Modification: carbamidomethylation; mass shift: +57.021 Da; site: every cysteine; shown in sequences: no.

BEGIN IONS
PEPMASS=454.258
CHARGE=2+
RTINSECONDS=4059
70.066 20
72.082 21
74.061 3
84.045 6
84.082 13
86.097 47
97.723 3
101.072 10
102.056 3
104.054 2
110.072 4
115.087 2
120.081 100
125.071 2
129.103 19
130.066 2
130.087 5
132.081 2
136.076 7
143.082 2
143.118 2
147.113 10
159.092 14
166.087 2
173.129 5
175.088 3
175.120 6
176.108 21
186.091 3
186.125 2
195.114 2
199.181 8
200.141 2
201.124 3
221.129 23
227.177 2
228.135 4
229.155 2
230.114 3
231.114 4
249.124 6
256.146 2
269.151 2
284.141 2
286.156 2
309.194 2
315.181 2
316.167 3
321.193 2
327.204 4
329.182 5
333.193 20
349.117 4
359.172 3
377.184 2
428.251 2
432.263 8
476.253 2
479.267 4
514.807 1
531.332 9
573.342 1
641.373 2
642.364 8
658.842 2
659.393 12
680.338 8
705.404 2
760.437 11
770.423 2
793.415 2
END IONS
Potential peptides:
1. FTQVVWK (99%)
Calculated monoisotopic mass: 906.4963 Da
Bond coverage: 6 of 6
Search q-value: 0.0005
Precursor neutral mass: 906.501 Da
Residues whose order the peaks leave open: none
Ions assigned:
- y1, 147.11
- y2, 333.19
- y3, 432.26
- y4, 531.33
- y5, 659.39
- y6, 760.44
- b2, 249.12
- b3, 377.18
- b4, 476.25
- y1-H2O, 129.10
- y1-NH3, 130.09
- y2-H2O, 315.18
- y2-NH3, 316.17
- y5-NH3, 642.36
- b2-H2O, 231.11
- b3-H2O, 359.17
- a2, 221.13
- internal QV-CO, 200.14
- internal QV, 228.14
- internal TQ, 230.11
- internal VW, 286.16
- internal QVV, 327.20
- internal TQV, 329.18
- internal TQVV, 428.25
- immonium V, 72.08
- immonium T, 74.06
- immonium Q-NH3, 84.05
- immonium K-NH3, 84.08
- immonium Q, 101.07
- immonium F, 120.08
- immonium W, 159.09

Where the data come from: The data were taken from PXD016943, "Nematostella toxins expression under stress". Source species: Nematostella vectensis. Conditions of this sample: material: whole polyps (3 females pooled); strain: North Carolina population; treatment: control (20 °C, normal conditions). Digestion protease: trypsin. How were the spectra acquired? On Q Exactive, using HCD.